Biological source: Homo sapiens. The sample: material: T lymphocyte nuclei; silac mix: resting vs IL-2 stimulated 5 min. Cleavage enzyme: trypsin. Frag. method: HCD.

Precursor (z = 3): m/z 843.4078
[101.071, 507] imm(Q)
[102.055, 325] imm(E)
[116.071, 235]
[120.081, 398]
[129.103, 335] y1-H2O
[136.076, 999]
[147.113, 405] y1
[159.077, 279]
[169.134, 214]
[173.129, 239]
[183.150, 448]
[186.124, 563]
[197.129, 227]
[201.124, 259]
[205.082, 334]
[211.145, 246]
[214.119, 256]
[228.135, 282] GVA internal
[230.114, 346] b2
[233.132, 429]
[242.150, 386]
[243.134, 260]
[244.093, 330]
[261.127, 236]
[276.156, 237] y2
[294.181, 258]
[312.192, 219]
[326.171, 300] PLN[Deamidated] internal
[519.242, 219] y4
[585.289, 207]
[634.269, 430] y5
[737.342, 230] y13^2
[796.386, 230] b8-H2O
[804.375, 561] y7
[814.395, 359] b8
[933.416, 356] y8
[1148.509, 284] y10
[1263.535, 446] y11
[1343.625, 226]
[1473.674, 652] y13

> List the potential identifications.
TQDGVALEIQPLN[Deamidated]SQEGIDNEEK (confidence 0.98)